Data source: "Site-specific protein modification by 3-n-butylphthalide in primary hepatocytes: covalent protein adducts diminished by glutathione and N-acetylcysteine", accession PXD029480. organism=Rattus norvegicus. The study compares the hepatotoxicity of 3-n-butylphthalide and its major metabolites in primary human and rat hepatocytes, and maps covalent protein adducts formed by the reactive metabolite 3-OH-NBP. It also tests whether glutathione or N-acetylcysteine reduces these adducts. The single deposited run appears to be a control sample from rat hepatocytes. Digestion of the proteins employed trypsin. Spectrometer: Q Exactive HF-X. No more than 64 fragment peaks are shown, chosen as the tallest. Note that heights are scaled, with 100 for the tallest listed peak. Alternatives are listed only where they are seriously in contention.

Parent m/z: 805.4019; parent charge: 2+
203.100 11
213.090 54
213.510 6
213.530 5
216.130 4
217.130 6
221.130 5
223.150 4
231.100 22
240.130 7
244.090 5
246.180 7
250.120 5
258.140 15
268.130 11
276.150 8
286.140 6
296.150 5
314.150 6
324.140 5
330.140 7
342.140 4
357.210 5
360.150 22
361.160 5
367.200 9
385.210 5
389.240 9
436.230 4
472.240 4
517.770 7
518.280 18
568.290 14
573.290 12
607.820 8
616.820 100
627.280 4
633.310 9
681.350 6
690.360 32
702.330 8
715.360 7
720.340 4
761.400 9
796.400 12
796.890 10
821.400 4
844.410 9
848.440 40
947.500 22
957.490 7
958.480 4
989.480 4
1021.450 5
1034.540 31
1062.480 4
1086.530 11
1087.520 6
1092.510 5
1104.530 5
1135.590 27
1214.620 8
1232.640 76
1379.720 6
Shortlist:
- ETFPTSVSKDELEK: almost certain
Modified residues: none
Molecular formula: C70H112N16O27
Explained intensity: 75%
Backbone bonds with an ion: 11 of 13
Neutral mass: 1608.789 Da
Specificity: one end was not made by the enzyme
Residues whose order the peaks leave open: E1-T2, E13-K14
Fragment matches:
  276.150 y2
  389.240 y3
  518.280 y4
  633.310 y5
  761.400 y6
  848.440 y7
  947.500 y8
  1034.540 y9
  517.770 y9 2+
  1135.590 y10
  568.290 y10 2+
  1232.640 y11
  616.820 y11 2+
  1379.720 y12
  690.360 y12 2+
  231.100 b2
  1092.510 b10
  258.140 y2-H2O
  1214.620 y11-H2O
  607.820 y11-H2O 2+
  681.350 y12-H2O 2+
  213.090 b2-H2O
  360.150 b3-H2O
  203.100 a2
  796.400 precursor-H2O 2+
  796.890 precursor-NH3 2+
  268.130 internal-PTS-H2O
  286.140 internal-PTS
  385.210 internal-PTSV
  472.240 internal-PTSVS